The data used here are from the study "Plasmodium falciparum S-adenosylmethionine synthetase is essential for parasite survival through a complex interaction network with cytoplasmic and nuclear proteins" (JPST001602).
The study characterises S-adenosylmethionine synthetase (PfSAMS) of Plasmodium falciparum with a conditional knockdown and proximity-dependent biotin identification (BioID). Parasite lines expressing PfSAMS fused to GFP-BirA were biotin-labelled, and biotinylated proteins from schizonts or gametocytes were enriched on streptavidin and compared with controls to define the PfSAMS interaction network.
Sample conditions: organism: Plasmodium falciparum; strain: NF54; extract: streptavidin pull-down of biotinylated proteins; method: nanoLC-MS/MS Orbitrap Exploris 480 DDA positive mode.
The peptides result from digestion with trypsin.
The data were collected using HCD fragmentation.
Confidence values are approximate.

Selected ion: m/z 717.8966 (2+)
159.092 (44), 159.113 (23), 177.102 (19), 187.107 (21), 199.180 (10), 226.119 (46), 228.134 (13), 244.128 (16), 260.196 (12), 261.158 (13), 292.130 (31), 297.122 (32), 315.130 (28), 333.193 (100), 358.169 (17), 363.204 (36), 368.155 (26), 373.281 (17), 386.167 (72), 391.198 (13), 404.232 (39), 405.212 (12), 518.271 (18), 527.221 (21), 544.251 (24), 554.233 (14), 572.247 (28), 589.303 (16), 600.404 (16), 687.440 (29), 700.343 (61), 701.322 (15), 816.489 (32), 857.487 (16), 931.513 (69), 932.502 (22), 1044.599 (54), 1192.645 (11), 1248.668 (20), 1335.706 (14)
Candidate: VSGFLDESGGLLIK
Estimated probability: 0.99
Modifications: none
Calculated monoisotopic mass: 1433.7766 Da
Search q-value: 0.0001
Order not shown by the fragments: G9-L11, I13-K14
Annotation:
159.092 44 ?
159.113 23 a2
177.102 19 ?
187.107 21 b2
199.180 10 ?
226.119 46 b3-H2O
228.134 13 int GGL
244.128 16 b3
260.196 12 y2
261.158 13 ?
292.130 31 int SGF
297.122 32 ?
315.130 28 ?
333.193 100 ?
358.169 17 ?
363.204 36 a4
368.155 26 ?
373.281 17 y3
386.167 72 ?
391.198 13 b4
404.232 39 ?
405.212 12 int SGFL
518.271 18 ?
527.221 21 ?
544.251 24 ?
554.233 14 ?
572.247 28 ?
589.303 16 ?
600.404 16 y6
687.440 29 y7
700.343 61 ?
701.322 15 ?
816.489 32 y8
857.487 16 ?
931.513 69 y9
932.502 22 ?
1044.599 54 y10
1192.645 11 ?
1248.668 20 y12
1335.706 14 y13